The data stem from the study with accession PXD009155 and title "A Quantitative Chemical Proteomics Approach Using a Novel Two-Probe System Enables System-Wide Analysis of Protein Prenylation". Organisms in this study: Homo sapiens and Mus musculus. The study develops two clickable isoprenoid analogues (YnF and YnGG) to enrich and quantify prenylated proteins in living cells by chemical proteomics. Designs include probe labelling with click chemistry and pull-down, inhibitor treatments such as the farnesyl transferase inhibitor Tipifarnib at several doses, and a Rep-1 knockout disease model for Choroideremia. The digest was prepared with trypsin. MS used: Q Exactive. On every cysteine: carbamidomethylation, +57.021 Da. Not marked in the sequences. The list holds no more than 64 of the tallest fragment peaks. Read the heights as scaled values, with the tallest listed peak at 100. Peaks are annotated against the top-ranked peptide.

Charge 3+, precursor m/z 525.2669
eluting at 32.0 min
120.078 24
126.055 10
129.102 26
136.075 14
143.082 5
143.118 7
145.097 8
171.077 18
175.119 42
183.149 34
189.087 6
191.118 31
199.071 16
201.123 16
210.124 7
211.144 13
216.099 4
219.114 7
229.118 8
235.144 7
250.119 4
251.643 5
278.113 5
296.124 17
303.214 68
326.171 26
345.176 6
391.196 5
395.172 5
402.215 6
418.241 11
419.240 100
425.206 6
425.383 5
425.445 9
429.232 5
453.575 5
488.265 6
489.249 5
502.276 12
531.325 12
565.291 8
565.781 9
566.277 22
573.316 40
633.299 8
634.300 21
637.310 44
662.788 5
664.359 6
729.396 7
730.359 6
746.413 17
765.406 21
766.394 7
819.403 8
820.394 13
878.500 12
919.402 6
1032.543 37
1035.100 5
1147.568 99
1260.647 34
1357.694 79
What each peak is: 175.119 (y1); 419.240 (y3); 210.124 (y3²⁺); 746.413 (y6); 502.276 (b4); 251.643 (b4²⁺); 402.215 (y3-NH3); 136.075 (Imm-Y)
First choice: KEIMYYQQALMR
Match confidence: 75%
Precursor neutral mass: 1572.779 Da